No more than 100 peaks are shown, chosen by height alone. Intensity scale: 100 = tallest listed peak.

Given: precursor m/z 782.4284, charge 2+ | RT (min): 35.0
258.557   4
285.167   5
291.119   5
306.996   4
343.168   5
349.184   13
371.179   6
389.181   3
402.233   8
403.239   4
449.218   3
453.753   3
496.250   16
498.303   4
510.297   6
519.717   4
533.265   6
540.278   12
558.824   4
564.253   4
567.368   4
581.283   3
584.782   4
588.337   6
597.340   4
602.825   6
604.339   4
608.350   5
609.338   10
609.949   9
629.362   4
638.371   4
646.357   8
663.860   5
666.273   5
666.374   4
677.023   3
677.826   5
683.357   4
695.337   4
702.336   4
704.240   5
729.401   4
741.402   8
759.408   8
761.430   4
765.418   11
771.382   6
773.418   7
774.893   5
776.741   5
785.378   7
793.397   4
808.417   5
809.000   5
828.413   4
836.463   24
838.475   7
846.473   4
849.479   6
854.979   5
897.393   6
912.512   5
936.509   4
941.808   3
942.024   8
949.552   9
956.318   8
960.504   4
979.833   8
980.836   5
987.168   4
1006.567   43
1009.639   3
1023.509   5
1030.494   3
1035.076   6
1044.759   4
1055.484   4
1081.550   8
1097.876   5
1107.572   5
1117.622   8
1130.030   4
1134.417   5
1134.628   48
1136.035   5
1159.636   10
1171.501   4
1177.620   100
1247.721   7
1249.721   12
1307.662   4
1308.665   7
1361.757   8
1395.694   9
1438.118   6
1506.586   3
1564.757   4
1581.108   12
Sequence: TTNIQGINLLFSSR - 99%
Elemental formula: C68H114N20O22
Precursor mass error: +0.4 ppm
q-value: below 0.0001
Order not shown by the fragments: N8-L9, S12-R14
Explained peaks:
- 1134.63: y10
- 1006.57: y9
- 836.46: y7
- 496.25: y4
- 349.18: y3
- 540.28: b5-H2O
- 609.34: y5
- 949.55: y8
- 1361.76: y12
- 773.42: parent-H2O 2+
- 1247.72: y11
Likely interfering peptide: AVSMPSFSILGSDVR, charge 2, m/z 783.40; its peaks: y5 533.27, y6 646.36, y8 846.47, y11 1177.62, y12 1308.67, y13 1395.69

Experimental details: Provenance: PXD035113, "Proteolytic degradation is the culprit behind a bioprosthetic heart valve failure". Species of origin: Homo sapiens. The proteins were cleaved with trypsin. The spectra were recorded on maXis.